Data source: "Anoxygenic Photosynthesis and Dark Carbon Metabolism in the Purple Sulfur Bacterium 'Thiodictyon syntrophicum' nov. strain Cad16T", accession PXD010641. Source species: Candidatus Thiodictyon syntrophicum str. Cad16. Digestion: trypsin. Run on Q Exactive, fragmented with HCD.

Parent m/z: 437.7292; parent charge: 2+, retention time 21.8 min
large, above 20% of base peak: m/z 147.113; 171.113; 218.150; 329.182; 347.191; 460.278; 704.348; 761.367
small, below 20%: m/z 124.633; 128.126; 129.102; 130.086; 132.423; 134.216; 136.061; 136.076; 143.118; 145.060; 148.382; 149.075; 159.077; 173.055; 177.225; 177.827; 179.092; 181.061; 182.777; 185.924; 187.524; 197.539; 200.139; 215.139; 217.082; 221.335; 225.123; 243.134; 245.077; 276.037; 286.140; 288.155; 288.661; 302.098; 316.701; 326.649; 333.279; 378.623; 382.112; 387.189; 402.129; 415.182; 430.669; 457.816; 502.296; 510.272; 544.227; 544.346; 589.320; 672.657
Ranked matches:
1) LGDEIEAK	99%
Formula: C37H63N9O15
Share of listed intensity explained: 81%
Bond coverage: 7 of 7
Protein: Small ribosomal subunit protein bS1 (THSYN_04040, A0A2K8U3P7)
Location: 497-504
Organism: Candidatus Thiodictyon
Neutral mass: 873.444 Da
Annotated peaks: 761.367: y_7 | 218.150: y_2 | 704.348: y_6 | 329.182: y_3-H2O | 147.113: y_1 | 171.113: b_2 | 347.191: y_3 | 460.278: y_4 | 129.102: y_1-H2O | 589.320: y_5 | 302.098: internal GDE | 143.118: a_2 | 130.086: y_1-NH3 | 245.077: internal DE | 415.182: b_4 | 215.139: internal EI-CO | 243.134: internal EI | 200.139: y_2-H2O | 173.055: internal GD | 286.140: b_3 | 225.123: internal EI-H2O | 217.082: internal DE-CO | 387.189: a_4 | 145.060: internal GD-CO